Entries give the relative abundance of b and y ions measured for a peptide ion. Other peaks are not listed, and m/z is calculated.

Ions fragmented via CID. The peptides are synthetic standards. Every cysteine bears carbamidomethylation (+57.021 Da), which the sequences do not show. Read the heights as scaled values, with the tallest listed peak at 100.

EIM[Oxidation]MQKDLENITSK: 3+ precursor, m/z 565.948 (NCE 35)
224.642	2	y4^2
234.145	13	y2
243.134	10	b2
281.663	5	y5^2
335.193	37	y3
346.185	6	y6^2
389.185	2	b6^2
390.169	7	b3
402.727	13	y7^2
446.699	10	b7^2
448.277	17	y4
460.240	6	y8^2
503.241	26	b8^2
521.210	13	b4
524.288	48	y9^2
562.320	1	y5
588.317	39	y10^2
624.784	4	b10^2
649.268	6	b5
653.837	100	y11^2
681.326	5	b11^2
691.362	78	y6
727.355	56	y12^2
731.849	10	b12^2
775.365	9	b13^2
777.363	3	b6
804.446	16	y7
892.390	2	b7
919.473	7	y8
1005.474	1	b8
1047.568	1	y9
1134.517	1	b9
1248.560	1	b10

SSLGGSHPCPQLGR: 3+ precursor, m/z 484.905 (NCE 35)
173.116	1	y3^2
175.071	7	b2
175.119	7	y1
232.140	1	y2
237.145	1	y4^2
285.672	1	y5^2
288.155	2	b3
345.177	2	b4
345.224	2	y3
362.175	3	b8^2
402.198	1	b5
414.213	5	y7^2
442.190	2	b9^2
473.283	4	y4
489.230	1	b6
526.259	2	y9^2
554.746	9	b11^2
554.769	9	y10^2
570.336	1	y5
583.280	89	y11^2
611.288	1	b12^2
626.289	3	b7
639.798	100	b13^2
639.822	100	y12^2
683.338	4	y13^2
723.342	1	b8
730.366	1	y6
827.419	1	y7
883.373	1	b9

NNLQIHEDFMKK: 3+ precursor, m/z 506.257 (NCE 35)
147.113	6	y1
229.093	13	b2
275.208	1	y2
277.162	5	y4^2
342.177	12	b3
399.197	3	y6^2
406.248	5	y3
467.726	8	y7^2
470.236	26	b4
482.728	5	b8^2
524.268	17	y8^2
553.317	4	y4
556.262	1	b9^2
583.320	3	b5
588.298	30	y9^2
644.840	100	y10^2
668.344	6	y5
701.861	18	y11^2
720.379	2	b6
797.386	2	y6
849.421	1	b7
964.448	2	b8
1111.517	1	b9
1242.557	2	b10

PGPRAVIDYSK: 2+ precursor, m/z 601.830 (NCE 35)
234.145	10	y2
240.140	2	b5^2
252.134	1	b3
289.674	1	b6^2
313.163	1	y5^2
397.208	59	y3
398.216	9	y7^2
403.730	6	b8^2
408.235	3	b4
476.267	2	y8^2
512.235	9	y4
524.793	3	y9^2
528.777	10	b10^2
553.304	6	y10^2
578.341	17	b6
625.319	5	y5
691.425	15	b7
724.388	3	y6
795.425	4	y7
806.452	100	b8
951.526	1	y8
969.515	22	b9
1048.579	1	y9
1056.547	14	b10
1105.600	1	y10

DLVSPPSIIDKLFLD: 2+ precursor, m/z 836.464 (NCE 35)
247.129	4	y2
328.187	4	b3
394.197	3	y3
415.219	9	b4
507.281	1	y4
512.271	2	b5
532.305	1	y9^2
580.832	1	y10^2
583.327	1	b11^2
609.324	1	b6
629.358	92	y11^2
635.376	3	y5
639.869	2	b12^2
672.874	17	y12^2
696.356	3	b7
713.403	38	b13^2
722.408	8	y13^2
750.403	7	y6
769.945	100	b14^2
809.440	18	b8
863.487	11	y7
922.524	7	b9
976.571	2	y8
1037.551	2	b10
1063.603	1	y9
1160.656	6	y10
1165.646	3	b11
1257.709	31	y11
1278.730	17	b12
1344.741	16	y12
1425.799	22	b13
1443.809	1	y13

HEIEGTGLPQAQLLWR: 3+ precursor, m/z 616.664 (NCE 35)
175.119	1	y1
237.645	1	y3^2
255.121	1	b4^2
267.109	1	b2
283.632	1	b5^2
294.187	1	y4^2
358.216	1	y5^2
361.198	30	y2
380.193	1	b3
393.735	2	y6^2
419.209	10	b8^2
457.764	1	y7^2
467.735	1	b9^2
474.282	11	y3
506.290	100	y8^2
509.235	1	b4
531.764	3	b10^2
562.832	2	y9^2
566.257	1	b5
567.283	11	b11^2
587.366	9	y4
591.343	4	y10^2
631.312	3	b12^2
667.305	5	b6
670.378	1	y12^2
687.854	22	b13^2
715.425	5	y5
724.326	17	b7
744.396	46	b14^2
786.462	5	y6
791.441	2	y14^2
837.410	65	b8
837.436	65	b15^2
855.962	1	y15^2
914.521	2	y7
934.463	1	b9
1011.573	17	y8
1062.521	1	b10
1133.559	1	b11
1181.679	1	y10
1374.701	1	b13

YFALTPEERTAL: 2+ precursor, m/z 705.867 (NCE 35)
203.139	1	y2
304.187	1	y3
311.139	11	b2
382.176	20	b3
408.217	2	y7^2
458.740	1	y8^2
460.288	2	y4
495.260	9	b4
515.282	1	y9^2
550.801	5	y10^2
554.277	1	b9^2
589.330	4	y5
596.308	26	b5
604.801	5	b10^2
624.335	1	y11^2
640.320	22	b11^2
693.361	1	b6
718.373	1	y6
815.426	100	y7
822.403	1	b7
916.473	47	y8
951.446	1	b8
1029.557	11	y9
1100.595	16	y10
1107.547	1	b9
1208.595	2	b10
1247.663	1	y11
1279.632	1	b11

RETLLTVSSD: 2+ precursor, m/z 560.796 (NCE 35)
221.077	12	y2
286.151	1	b2
307.187	1	b5^2
308.109	32	y3
387.199	2	b3
407.177	21	y4
407.245	21	b7^2
450.761	10	b8^2
494.277	4	b9^2
500.283	8	b4
508.225	26	y5
613.367	38	b5
621.309	7	y6
714.414	24	b6
734.393	1	y7
813.483	100	b7
835.441	1	y8
900.515	27	b8
964.483	1	y9
987.547	2	b9

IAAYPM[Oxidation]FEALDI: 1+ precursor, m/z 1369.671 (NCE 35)
431.250	1	y4
516.282	1	b5
663.317	5	b6
707.361	3	y6
810.385	6	b7
854.396	1	y7
939.428	33	b8
951.449	100	y8
1010.465	46	b9
1114.513	31	y9
1123.549	80	b10
1185.550	11	y10
1238.576	71	b11
1256.587	2	y11

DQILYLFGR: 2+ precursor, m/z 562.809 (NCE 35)
175.119	2	y1
232.140	18	y2
244.093	62	b2
328.182	1	y5^2
357.177	60	b3
379.209	46	y3
384.724	1	y6^2
441.266	1	y7^2
470.261	55	b4
492.293	50	y4
505.295	1	y8^2
633.324	32	b5
655.356	100	y5
746.408	33	b6
768.440	100	y6
881.524	62	y7
893.477	21	b7
950.498	5	b8

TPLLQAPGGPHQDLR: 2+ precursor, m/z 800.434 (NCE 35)
288.203	10	y2
312.192	4	b3
403.230	2	y3
425.276	5	b4
440.225	1	y8^2
488.752	1	y9^2
524.270	2	y10^2
531.289	3	y4
535.293	6	b11^2
553.334	8	b5
588.299	2	y11^2
599.322	1	b12^2
624.372	18	b6
644.841	8	y12^2
656.836	1	b13^2
668.347	1	y5
701.383	7	y13^2
721.424	1	b7
749.910	3	y14^2
765.400	5	y6
778.446	14	b8
822.422	4	y7
835.467	1	b9
879.443	6	y8
932.520	1	b10
976.496	100	y9
1047.533	32	y10
1069.579	3	b11
1175.592	17	y11
1197.637	3	b12
1288.676	5	y12
1312.664	19	b13
1401.760	1	y13
1425.749	3	b14